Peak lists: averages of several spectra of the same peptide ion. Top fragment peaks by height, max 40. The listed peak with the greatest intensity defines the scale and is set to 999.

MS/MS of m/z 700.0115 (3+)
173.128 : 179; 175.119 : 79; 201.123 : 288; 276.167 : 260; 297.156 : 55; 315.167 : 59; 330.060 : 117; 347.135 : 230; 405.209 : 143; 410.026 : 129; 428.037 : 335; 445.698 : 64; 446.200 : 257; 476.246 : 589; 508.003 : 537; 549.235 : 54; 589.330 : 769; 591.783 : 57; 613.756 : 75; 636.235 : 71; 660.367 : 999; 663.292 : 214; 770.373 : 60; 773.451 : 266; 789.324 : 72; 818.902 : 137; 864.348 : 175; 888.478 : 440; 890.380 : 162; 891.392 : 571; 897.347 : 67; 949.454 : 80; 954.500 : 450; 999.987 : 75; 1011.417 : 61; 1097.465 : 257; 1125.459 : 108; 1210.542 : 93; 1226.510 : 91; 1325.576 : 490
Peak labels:
y1+ +R: 175.12
y2+ +T: 276.17
y3+ +E: 405.21
y4+ +A: 476.25
y5+ +L: 589.33
y6+ +A: 660.37
y7+ +I: 773.45
y8+ +D: 888.48
y14++: 770.37
y15++ +P: 818.90
y17++ +NF: 949.45
y18++ +T: 999.99
b2+ +VT: 201.12
b3+ +N: 315.17
b10+: 1097.47
b10++: 549.24
b11+ +I: 1210.54
b12+ +D: 1325.58
b12++: 663.29
b3-H2O+: 297.16
a2+: 173.13
PHGNDD internal: 636.24
Candidates, best first:
#1 VTNFPHGNDDIDIALAETR (99%)
Modified residues: none | Chemical formula: C90H140N26O32 | Calculated monoisotopic mass: 2097.0127 Da | Explained intensity: 61% | Protein: Deoxyribose-phosphate aldolase (deoC, P0A6L0) | Organism: Escherichia coli

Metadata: Source organism: Escherichia coli. Fragmentation: HCD.